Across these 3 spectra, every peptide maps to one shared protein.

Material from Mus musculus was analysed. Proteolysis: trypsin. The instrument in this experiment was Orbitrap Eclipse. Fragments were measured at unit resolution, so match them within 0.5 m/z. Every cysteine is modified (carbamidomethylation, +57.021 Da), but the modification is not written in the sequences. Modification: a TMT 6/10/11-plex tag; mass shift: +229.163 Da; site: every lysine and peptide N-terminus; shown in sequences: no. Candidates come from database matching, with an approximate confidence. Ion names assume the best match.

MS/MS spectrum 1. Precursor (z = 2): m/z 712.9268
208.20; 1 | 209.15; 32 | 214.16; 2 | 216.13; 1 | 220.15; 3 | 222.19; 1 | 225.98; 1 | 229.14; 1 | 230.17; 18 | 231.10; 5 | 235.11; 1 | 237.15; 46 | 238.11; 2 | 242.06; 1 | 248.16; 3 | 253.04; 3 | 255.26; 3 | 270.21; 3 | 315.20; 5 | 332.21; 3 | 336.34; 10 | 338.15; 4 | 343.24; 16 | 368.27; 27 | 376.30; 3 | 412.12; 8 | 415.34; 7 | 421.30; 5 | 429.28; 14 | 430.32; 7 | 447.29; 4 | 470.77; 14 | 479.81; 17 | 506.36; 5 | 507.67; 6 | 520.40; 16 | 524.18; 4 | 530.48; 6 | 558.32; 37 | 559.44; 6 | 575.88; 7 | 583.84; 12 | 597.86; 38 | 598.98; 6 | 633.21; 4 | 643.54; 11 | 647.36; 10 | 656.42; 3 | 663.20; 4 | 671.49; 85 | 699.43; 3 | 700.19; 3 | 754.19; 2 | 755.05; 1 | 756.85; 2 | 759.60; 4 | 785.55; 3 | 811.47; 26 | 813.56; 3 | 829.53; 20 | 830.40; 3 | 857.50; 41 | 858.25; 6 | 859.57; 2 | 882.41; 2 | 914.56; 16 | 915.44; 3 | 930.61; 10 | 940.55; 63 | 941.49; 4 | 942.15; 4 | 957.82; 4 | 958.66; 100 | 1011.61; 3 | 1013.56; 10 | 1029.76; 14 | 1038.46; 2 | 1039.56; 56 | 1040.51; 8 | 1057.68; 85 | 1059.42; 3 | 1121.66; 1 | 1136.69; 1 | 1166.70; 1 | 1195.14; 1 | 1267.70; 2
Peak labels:
y(3): 368.27
b(1): 343.24
b(2): 430.32
b(3): 558.32
b(4): 671.49
b(5): 857.50
b(6): 958.66
b(7): 1057.68
b(8) 2+: 597.86
b(9) 2+: 647.36
b(6)-H2O: 940.55
b(7)-H2O: 1039.56
a(1): 315.20
a(3): 530.48
a(4): 643.54
a(5): 829.53
a(6): 930.61
a(7): 1029.76
b(3) isotope: 559.44
b(7)-H2O isotope: 1040.51
Match: LSQIWTVHVL
How sure: 0.99

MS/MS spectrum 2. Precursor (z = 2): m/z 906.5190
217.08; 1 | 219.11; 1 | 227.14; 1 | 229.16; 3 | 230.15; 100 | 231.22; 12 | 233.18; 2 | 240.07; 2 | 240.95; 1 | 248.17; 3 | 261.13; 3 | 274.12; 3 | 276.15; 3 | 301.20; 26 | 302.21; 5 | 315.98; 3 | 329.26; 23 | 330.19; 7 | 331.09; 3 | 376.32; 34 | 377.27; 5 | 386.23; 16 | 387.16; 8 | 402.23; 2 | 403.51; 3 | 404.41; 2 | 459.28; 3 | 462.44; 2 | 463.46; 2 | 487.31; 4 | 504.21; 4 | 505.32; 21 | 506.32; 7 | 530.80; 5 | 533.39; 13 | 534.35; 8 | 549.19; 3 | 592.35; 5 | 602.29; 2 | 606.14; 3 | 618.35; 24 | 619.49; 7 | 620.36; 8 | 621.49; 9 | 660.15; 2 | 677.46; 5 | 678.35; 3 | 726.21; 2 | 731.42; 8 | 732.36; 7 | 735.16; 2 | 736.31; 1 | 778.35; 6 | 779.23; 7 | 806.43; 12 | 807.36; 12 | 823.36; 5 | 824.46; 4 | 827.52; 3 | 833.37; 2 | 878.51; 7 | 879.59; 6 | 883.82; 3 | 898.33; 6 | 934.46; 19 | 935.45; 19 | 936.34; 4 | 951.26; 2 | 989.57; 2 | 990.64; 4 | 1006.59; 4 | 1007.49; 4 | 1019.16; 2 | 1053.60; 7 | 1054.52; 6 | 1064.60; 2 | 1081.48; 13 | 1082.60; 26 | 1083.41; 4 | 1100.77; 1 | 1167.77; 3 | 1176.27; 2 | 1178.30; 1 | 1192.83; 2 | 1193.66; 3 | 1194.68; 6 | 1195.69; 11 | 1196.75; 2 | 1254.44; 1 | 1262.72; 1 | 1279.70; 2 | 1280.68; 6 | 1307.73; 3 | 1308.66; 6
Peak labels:
y(1): 376.32
y(3): 618.35
y(4): 731.42
y(5): 878.51
y(6): 1006.59
b(1): 329.26
b(2): 386.23
b(3): 533.39
b(4): 620.36
b(5): 677.46
b(6): 806.43
b(7): 934.46
b(8): 1081.48
b(9): 1194.68
b(10): 1307.73
y(2)-H2O: 487.31
b(4)-H2O: 602.29
b(8)-NH3: 1064.60
a(1): 301.20
a(4): 592.35
a(8): 1053.60
y(2) or a(3): 505.32
y(1) isotope: 377.27
y(3) isotope: 619.49
b(5) isotope: 678.35
Match: VGFSGEQFILEK
How sure: 0.99

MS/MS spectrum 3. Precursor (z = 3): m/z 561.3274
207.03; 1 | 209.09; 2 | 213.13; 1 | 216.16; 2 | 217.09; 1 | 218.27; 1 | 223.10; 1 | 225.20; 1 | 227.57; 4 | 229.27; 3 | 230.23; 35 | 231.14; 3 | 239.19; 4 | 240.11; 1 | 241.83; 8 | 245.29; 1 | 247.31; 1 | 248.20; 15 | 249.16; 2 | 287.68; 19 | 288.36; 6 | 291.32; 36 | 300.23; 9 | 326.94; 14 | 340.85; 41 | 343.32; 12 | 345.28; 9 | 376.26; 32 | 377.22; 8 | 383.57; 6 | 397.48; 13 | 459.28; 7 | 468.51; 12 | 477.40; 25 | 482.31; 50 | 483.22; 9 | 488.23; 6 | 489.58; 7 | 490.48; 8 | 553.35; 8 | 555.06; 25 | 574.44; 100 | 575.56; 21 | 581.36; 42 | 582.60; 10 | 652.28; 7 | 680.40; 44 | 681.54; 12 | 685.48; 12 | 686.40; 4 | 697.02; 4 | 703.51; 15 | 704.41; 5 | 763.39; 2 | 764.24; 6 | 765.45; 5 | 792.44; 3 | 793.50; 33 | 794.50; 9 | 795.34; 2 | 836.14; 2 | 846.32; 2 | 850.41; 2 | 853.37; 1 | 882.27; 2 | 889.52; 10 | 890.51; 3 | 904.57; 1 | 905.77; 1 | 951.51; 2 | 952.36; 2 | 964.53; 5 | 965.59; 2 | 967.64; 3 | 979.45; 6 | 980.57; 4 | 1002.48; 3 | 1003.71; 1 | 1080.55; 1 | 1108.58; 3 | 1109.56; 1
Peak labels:
y(1): 376.26
y(2): 477.40
y(2) 2+: 239.19
y(3): 574.44
y(3) 2+: 287.68
y(4): 703.51
y(5): 889.52
y(6): 1002.48
b(1): 345.28
b(2): 482.31
b(2) 2+: 241.83
b(3): 581.36
b(3) 2+: 291.32
b(4): 680.40
b(4) 2+: 340.85
b(5): 793.50
b(5) 2+: 397.48
b(6): 979.45
b(6) 2+: 490.48
b(7): 1108.58
b(7) 2+: 555.06
y(2)-H2O: 459.28
y(4)-H2O: 685.48
a(3): 553.35
y(1) isotope: 377.22
b(2) isotope: 483.22
y(3) isotope: 575.56
b(4) isotope: 681.54
y(4) isotope: 704.41
b(5) isotope: 794.50
y(5) isotope: 890.51
b(6) isotope: 980.57
b(7) isotope: 1109.56
Match: DHVVLWEPTK
How sure: 0.99

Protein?
Crystallin beta-gamma domain containing 2 (Crybg2, A0A2I3BQG2).